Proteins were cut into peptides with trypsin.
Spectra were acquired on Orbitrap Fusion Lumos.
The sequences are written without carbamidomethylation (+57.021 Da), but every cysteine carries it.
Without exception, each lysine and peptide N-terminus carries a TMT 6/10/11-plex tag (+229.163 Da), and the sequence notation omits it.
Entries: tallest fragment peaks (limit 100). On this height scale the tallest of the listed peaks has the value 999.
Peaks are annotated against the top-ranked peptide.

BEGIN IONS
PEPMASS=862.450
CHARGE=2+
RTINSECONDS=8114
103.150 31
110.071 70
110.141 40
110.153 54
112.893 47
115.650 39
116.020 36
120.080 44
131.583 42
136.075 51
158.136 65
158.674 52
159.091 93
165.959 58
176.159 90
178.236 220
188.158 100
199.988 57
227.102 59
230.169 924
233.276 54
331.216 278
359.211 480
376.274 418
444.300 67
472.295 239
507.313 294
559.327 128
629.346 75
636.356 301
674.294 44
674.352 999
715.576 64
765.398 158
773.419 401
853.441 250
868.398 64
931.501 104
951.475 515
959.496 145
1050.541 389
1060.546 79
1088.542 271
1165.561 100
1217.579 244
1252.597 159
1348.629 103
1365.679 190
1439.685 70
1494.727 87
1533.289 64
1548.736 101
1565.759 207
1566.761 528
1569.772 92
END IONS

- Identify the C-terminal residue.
  K, lysine.

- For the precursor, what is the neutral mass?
  A neutral mass of 1722.885 Da follows from (m/z − 1.00728) × 2.

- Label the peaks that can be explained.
  - immonium W, 159.091
- intact tag, 230.169
- a1, 331.216
- b1, 359.211
- y1, 376.274
- a2, 444.300
- b2, 472.295
- y2, 507.313
- b3, 559.327
- y3, 636.356
- b4, 674.352
- y4, 765.398
- b5, 773.419
- precursor-H2O 2+, 853.441
- a6, 931.501
- y5, 951.475
- b6, 959.496
- y6, 1050.541
- a7, 1060.546
- b7, 1088.542
- y7, 1165.561
- b8, 1217.579
- y8, 1252.597
- b9, 1348.629
- y9, 1365.679

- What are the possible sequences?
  {"EISDVWEEMK": "very strong"}